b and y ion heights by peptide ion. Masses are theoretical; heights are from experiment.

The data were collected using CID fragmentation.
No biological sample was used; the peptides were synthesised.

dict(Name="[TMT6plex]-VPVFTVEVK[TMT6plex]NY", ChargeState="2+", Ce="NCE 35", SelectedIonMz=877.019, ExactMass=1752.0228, ions={329.239: (260, "b1"), 525.360: (40, "b3"), 653.382: (90, "y3"), 672.428: (60, "b4"), 712.903: (40, "y10^2"), 729.460: (130, "b9^2"), 752.450: (110, "y4"), 773.476: (70, "b5"), 786.482: (140, "b10^2"), 881.493: (50, "y5"), 980.561: (50, "y6"), 1001.587: (60, "b7"), 1081.609: (90, "y7"), 1100.655: (40, "b8"), 1228.677: (80, "y8"), 1327.746: (20, "y9"), 1424.799: (1000, "y10")})

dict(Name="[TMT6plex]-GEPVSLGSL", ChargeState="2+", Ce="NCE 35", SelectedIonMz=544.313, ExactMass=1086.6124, ions={219.134: (161, "y2"), 276.155: (290, "y3"), 389.239: (1000, "y4"), 416.234: (161, "b2"), 476.271: (645, "y5"), 513.287: (613, "b3"), 612.355: (806, "b4"), 672.393: (161, "y7"), 699.387: (548, "b5"), 812.472: (774, "b6"), 869.493: (387, "b7"), 956.525: (97, "b8")})

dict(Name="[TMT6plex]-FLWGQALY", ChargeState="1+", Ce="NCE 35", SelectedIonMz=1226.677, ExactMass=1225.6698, ions={377.239: (30, "b1"), 490.323: (170, "b2"), 676.402: (200, "b3"), 733.423: (120, "b4"), 850.446: (10, "y7"), 861.482: (470, "b5"), 932.519: (800, "b6"), 1045.603: (1000, "b7")})

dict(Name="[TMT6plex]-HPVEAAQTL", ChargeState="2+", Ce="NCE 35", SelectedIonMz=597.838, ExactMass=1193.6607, ions={233.150: (60, "y2"), 346.700: (50, "b4^2"), 361.208: (40, "y3"), 367.229: (100, "b1"), 382.219: (260, "b5^2"), 417.737: (230, "b6^2"), 432.245: (10, "y4"), 481.766: (950, "b7^2"), 503.282: (20, "y5"), 532.290: (1000, "b8^2"), 563.350: (130, "b3"), 632.325: (40, "y6"), 692.393: (120, "b4"), 763.430: (140, "b5"), 828.446: (60, "y8"), 834.467: (300, "b6"), 962.526: (190, "b7")})